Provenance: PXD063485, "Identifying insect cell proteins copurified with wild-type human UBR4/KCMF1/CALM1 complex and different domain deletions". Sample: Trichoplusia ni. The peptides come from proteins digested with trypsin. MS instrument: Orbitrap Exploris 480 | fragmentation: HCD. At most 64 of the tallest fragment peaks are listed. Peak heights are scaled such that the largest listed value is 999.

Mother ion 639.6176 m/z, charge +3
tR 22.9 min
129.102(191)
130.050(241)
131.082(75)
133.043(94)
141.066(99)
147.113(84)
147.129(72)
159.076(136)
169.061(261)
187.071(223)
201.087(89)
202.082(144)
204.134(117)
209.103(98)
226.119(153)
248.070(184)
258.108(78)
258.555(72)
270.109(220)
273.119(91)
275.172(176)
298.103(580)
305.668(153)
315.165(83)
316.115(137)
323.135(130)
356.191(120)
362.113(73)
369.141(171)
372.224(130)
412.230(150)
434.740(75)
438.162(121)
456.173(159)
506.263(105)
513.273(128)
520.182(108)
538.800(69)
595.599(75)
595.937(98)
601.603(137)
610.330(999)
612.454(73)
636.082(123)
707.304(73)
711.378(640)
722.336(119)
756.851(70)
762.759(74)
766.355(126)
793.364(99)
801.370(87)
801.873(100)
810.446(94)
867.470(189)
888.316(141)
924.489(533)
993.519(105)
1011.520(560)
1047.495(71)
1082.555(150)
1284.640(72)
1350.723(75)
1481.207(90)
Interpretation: EGEASC[Carbamidomethyl]SNASGGVTPTHAGK (0.99)
Chemical formula: C75H121N25O32S | Calculated mass: 1915.8330 Da | Intensity explained: 73% | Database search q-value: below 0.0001 | Order not shown by the fragments: E1-G2, A4-S5, C6-N8
Peaks accounted for: y1 (147.113), y2 (204.134), y3 (275.172), y4 (412.230), y5 (513.273), y6 (610.330), y6(2+) (305.668), y7 (711.378), y7(2+) (356.191), y8 (810.446), y9 (867.470), y10 (924.489), y11 (1011.520), y11(2+) (506.263), y12 (1082.555), y15(2+) (722.336), y17(2+) (801.370), b2 (187.071), b3 (316.115), y1-18 (129.102), y11-18 (993.519), y16-18(2+) (756.851), b2-18 (169.061), b3-18 (298.103), b4-18 (369.141), b5-18 (456.173), b9-18 (888.316), a2 (159.076), internal-EA (201.087), internal-SN (202.082), internal-HA (209.103), internal-SC[Carbamidomethyl] (248.070), internal-GEA (258.108), internal-SNA (273.119), internal-GGVT (315.165), internal-C[Carbamidomethyl]SN (362.113), imm(C(cam)) (133.043), y17(2+)+i (801.873)